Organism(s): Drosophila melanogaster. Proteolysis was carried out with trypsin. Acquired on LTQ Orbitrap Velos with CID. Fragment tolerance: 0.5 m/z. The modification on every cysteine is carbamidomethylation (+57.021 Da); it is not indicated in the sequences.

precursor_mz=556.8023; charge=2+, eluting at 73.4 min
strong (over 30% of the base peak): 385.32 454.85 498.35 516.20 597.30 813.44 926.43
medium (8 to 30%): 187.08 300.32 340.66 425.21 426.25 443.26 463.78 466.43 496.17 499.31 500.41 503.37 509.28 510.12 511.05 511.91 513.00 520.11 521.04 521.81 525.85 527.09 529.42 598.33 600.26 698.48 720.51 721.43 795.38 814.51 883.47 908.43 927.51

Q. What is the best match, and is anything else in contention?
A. SVLDTPDLPR [99%]

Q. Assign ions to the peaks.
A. 454.85 y8-H2O^2+, 597.30 y5, 926.43 y8, 516.20 b5, 385.32 y3, 813.44 y7, 698.48 y6, 598.33 y5 M+1, 463.78 y8^2+, 795.38 y7-H2O, 187.08 b2, 908.43 y8-H2O, 927.51 y8 M+1, 814.51 y7 M+1

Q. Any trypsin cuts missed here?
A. Zero missed sites.

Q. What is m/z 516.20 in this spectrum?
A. The ion observed at m/z 516.20 is b5. It represents the first 5 residues (SVLDT), charge 1+.

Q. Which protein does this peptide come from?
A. Fatty acid synthase (FASN2, M9PB21), residues 634 to 643.

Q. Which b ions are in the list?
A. b2 and b5.